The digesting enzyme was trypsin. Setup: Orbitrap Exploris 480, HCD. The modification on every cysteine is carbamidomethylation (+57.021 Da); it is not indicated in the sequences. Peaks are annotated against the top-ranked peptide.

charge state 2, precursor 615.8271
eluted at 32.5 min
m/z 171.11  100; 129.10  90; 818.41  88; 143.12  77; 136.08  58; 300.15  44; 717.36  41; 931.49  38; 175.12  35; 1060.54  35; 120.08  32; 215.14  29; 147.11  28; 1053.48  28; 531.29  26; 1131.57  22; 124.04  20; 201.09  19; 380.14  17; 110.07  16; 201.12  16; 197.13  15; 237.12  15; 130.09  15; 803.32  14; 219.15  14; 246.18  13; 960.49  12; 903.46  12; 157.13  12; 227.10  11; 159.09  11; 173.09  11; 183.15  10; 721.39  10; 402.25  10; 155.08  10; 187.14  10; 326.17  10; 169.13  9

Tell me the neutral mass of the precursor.
A neutral mass of 1229.640 Da follows from (m/z − 1.00728) × 2.

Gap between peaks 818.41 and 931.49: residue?
The peaks are 113.08 apart, matching leucine or isoleucine (L/I) with residue mass 113.08.

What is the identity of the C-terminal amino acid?
It is arginine (R).

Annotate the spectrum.
175.12 [y1 +R]; 402.25 [y3 +QV]; 531.29 [y4 +E]; 717.36 [y5 +W]; 818.41 [y6 +T]; 931.49 [y7 +I]; 1060.54 [y8 +E]; 1131.57 [y9 +A]; 171.11 [b2 +VA]; 300.15 [b3 +E]; 143.12 [a2]; 173.09 [internal AE-28]; 187.14 [internal IT-28]; 197.13 [internal IT-18]; 201.09 [internal AE]; 215.14 [internal IT]; 159.09 [immonium W]

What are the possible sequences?
VAEITWEQVR
Reliability: almost certain, 99%

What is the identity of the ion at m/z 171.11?
The ion at m/z 171.11 is b2, corresponding to the first 2 residues (VA), charge 1+.